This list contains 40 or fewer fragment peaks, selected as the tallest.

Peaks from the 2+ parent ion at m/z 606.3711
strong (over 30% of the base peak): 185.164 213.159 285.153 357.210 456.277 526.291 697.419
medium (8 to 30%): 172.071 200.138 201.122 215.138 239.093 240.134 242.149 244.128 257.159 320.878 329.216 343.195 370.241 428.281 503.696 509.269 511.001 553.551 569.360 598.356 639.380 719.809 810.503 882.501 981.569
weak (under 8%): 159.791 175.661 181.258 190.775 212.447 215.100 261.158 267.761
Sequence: VISGVLQLGNIV (prob. 99%)
Modified residues: none
Formula: C55H98N14O16
Matched intensity: 64%
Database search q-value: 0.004
Source protein: Myosin-9 (MYH9, P35579)
Taxon: Homo sapiens
Neutral mass: 1210.728 Da
Termini: one end was not made by the enzyme
Residues the ladder does not order: V1-I2, S3-G4, G9-N10, I11-V12
Identified fragments: 213.159 is b2 +VI | 357.210 is b4 +SG | 456.277 is b5 +V | 569.360 is b6 +L | 697.419 is b7 +Q | 810.503 is b8 +L | 981.569 is b10 +GN | 185.164 is a2 | 329.216 is a4 | 428.281 is a5 | 172.071 is internal-GN | 201.122 is internal-IS | 242.149 is internal-LQ | 244.128 is internal-SGV | 285.153 is internal-LGN

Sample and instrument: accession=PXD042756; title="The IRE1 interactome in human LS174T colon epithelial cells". The sample was sourced from Homo sapiens. Experimental condition: strain: LS174T; material: colon epithelial cell line. Proteolytic enzyme: trypsin. The experiment used Q Exactive as its mass spectrometer. The peak lists were processed by MaxQuant, which moves fragments of known charge to their 1+ m/z.